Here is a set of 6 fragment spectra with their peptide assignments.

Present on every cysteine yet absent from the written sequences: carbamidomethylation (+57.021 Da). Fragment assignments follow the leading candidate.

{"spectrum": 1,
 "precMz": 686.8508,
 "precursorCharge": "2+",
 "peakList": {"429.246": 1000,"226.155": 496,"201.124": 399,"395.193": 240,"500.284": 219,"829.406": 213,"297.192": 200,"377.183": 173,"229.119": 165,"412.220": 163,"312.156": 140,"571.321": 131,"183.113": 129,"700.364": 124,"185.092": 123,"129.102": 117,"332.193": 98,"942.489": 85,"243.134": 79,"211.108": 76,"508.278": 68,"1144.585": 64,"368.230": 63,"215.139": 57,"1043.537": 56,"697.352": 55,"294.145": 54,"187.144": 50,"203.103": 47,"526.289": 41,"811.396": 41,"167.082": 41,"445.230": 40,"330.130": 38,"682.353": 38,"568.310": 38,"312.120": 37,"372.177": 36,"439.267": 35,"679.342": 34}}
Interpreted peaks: 332.193 y3, 429.246 y4, 500.284 y5, 571.321 y6, 700.364 y7, 829.406 y8, 942.489 y9, 1043.537 y10, 1144.585 y11, 229.119 b2, 412.220 y4-NH3, 682.353 y7-H2O, 811.396 y8-H2O, 211.108 b2-H2O, 312.156 b3-H2O, 526.289 b5-H2O, 201.124 a2, 185.092 internal TT-H2O, 187.144 internal TL-CO, 203.103 internal TT, 215.139 internal TL, 226.155 internal PK, 243.134 internal LE, 297.192 internal APK, 312.120 internal EEA-H2O, 330.130 internal EEA, 368.230 internal AAPK, 372.177 internal LEE, 445.230 internal TTLE
Peptide call: EVTTLEEAAPKAN (almost certain, 99%)
Protein match: Adenosylhomocysteinase (ahcy-1, P27604)
Location: 260-272

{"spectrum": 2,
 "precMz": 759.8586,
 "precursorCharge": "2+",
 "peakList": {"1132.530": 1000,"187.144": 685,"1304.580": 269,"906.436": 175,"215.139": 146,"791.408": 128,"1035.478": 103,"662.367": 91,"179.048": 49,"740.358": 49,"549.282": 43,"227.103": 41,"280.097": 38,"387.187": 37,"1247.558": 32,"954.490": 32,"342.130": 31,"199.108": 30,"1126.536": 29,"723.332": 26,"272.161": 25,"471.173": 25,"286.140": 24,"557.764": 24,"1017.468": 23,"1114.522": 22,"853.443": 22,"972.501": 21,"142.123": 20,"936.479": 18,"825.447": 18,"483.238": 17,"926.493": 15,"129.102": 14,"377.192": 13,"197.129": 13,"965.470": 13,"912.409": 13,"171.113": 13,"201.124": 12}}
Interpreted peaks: 179.048 y1, 280.097 y2, 549.282 y4, 662.367 y5, 791.408 y6, 906.436 y7, 1035.478 y8, 1132.530 y9, 1247.558 y10, 1304.580 y11, 215.139 b2, 272.161 b3, 387.187 b4, 1126.536 b10, 1017.468 y8-H2O, 1114.522 y9-H2O, 557.764 y9-H2O 2+, 197.129 b2-H2O, 187.144 a2, 171.113 internal IG, 199.108 internal PE-CO, 227.103 internal PE, 286.140 internal IGD, 342.130 internal DPE, 471.173 internal PEDE, 740.358 internal PEDELR
Peptide call: TIGDPEDELRITC (almost certain, 99%)
Protein match: U3 small nucleolar RNA-associated protein 13 C-terminal domain-containing protein (CELE_Y53C12B.1, O18215)
Location: 53-65

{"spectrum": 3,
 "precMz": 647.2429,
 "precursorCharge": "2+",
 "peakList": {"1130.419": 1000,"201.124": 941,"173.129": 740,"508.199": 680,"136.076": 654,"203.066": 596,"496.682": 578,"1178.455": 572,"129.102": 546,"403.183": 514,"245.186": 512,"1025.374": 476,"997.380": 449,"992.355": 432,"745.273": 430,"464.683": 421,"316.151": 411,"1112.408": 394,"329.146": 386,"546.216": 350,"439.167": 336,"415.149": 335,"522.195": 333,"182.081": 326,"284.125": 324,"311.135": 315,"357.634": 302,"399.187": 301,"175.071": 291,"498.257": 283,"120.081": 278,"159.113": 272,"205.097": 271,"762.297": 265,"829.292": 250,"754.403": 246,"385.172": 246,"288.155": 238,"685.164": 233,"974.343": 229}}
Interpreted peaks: 182.081 y1, 762.297 y6, 992.355 y8, 1178.455 y10, 203.066 b2, 685.164 b6, 1025.374 b9, 1112.408 b10, 745.273 y6-NH3, 974.343 y8-H2O, 284.125 b3-H2O, 175.071 a2, 997.380 a9, 136.076 Imm-Y
Peptide call: DSVDDDVLQSY, carrying a calcium ion in place of two protons (+37.947 Da) at an undetermined site (highly likely, 90%)
Protein match: F-ATPase gamma subunit (CELE_Y69A2AR.18, Q95XJ0)
Location: 221-231

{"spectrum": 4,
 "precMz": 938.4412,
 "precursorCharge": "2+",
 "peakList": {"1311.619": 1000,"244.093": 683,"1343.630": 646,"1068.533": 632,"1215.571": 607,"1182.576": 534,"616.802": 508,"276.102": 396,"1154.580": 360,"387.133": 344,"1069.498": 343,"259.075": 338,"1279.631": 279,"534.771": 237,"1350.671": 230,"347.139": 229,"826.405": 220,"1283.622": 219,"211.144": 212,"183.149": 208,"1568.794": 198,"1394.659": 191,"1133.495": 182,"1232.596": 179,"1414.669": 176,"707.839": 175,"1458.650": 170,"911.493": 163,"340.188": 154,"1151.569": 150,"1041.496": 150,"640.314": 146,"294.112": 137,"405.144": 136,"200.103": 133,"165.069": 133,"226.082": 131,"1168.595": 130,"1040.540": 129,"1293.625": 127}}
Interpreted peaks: 1293.625 y11, 244.093 b2, 1069.498 b9, 1182.576 b10, 1311.619 b11, 1458.650 b12, 1568.794 y14-CH4SO, 226.082 b2-H2O, 1394.659 b12-CH4SO, 1041.496 a9, 1154.580 a10, 1283.622 a11, 340.188 internal PLE, 347.139 internal M[Oxidation]QA, 387.133 internal EM[Oxidation]Q-H2O, 405.144 internal EM[Oxidation]Q
Peptide call: DQPLEDRNTIEM[Oxidation]QAVT (highly likely, 90%)
Protein match: Nucleolar GTP-binding protein 1 (nog-1, O44411)
Location: 228-243

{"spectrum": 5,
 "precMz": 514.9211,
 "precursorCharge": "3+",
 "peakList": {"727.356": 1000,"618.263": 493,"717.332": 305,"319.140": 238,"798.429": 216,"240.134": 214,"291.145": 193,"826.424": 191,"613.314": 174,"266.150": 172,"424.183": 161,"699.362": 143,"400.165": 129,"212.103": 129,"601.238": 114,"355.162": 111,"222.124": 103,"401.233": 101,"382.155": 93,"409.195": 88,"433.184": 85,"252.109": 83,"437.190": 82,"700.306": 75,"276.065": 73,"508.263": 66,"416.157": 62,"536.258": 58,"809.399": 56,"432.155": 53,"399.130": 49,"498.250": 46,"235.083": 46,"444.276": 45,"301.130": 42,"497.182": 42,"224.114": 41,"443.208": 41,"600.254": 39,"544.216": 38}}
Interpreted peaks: 319.140 y2, 433.184 y3, 618.263 y5, 717.332 y6, 401.233 b3, 613.314 b5, 727.356 b6, 826.424 b7, 301.130 y2-H2O, 416.157 y3-NH3, 544.216 y4-NH3, 601.238 y5-NH3, 700.306 y6-NH3, 498.250 b4-H2O, 809.399 b7-NH3, 699.362 a6, 798.429 a7, 212.103 internal PN, 224.114 internal NH-CO, 252.109 internal NH, 437.190 internal GQNH
Peptide call: RIMDPNVVGQNHY (almost certain, 99%)
Protein match: ATP synthase subunit beta, mitochondrial (atp-2, P46561)
Location: 415-427

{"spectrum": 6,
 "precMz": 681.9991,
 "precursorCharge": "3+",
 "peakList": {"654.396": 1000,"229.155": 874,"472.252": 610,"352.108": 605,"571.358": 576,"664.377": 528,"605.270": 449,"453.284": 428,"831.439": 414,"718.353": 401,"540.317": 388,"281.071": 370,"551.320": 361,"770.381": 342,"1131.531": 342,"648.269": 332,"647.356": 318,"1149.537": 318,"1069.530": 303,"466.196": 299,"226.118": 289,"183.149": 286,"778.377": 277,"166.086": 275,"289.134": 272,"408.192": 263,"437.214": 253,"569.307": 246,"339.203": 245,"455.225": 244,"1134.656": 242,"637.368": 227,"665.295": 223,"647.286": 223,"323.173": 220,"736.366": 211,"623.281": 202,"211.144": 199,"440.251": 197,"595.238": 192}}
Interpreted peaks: 408.192 y3, 665.295 y5, 778.377 y6, 623.281 b5, 736.366 b6, 647.286 y5-H2O, 648.269 y5-NH3, 605.270 b5-H2O, 718.353 b6-H2O, 831.439 b7-H2O, 1149.537 b10-H2O
Peptide call: EQLDHIICGTVIQECKT (highly likely, 90%)
Protein match: Probable 3-ketoacyl-CoA thiolase (hadb-1, P34255)
Location: 68-84

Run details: Taxon: Caenorhabditis elegans. Digestion protease: chymotrypsin.